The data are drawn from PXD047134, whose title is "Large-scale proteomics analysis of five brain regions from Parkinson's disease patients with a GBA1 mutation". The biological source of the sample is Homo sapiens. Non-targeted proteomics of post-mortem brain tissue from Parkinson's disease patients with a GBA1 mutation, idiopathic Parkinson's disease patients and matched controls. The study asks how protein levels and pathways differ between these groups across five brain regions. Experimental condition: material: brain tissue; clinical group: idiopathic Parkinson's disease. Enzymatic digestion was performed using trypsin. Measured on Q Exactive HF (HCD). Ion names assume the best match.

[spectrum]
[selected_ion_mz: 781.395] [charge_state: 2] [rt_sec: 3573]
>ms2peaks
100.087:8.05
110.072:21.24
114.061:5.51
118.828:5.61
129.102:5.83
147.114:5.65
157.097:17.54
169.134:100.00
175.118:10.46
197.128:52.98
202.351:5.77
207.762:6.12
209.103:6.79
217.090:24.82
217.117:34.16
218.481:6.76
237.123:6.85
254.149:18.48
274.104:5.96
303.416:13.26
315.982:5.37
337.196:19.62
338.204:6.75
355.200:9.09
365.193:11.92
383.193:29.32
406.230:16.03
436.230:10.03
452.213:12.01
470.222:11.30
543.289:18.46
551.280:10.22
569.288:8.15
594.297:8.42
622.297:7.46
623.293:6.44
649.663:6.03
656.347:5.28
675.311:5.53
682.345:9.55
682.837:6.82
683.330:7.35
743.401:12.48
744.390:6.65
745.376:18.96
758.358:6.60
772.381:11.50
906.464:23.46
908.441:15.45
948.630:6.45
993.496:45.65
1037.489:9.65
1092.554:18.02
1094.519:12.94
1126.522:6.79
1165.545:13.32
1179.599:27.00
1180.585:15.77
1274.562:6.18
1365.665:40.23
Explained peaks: y1 +K at 147.11; y4 +STA at 406.23; y5 +H at 543.29; y7 +SI at 743.40; y8 +Y at 906.46; y9 +S at 993.50; y10 +V at 1092.55; y11 +S at 1179.60; y13 +GE at 1365.67; y13++ at 683.33; b2 +PV at 197.13; b3 +G at 254.15; b4 +E at 383.19; b5 +S at 470.22; b6 +V at 569.29; b12++ at 622.30; y1-H2O at 129.10; b5-H2O at 452.21; b6-H2O at 551.28; a2 at 169.13; precursor-H2O++ at 772.38; internal-VG at 157.10; internal-GES at 274.10; imm(H) at 110.07
Putative IDs:
1) PVGESVSYSIHSTAK: near certain, 99%
Modifications: none
Molecular formula: C68H108N18O24
Monoisotopic mass: 1560.7784 Da
Bond coverage: 11 of 14
Protein's organism: Homo sapiens
Precursor neutral mass: 1560.775 Da
Peptide ends: one end was not made by the enzyme
Order not fixed by the main ion series: P1-V2, S9-I10, T13-A14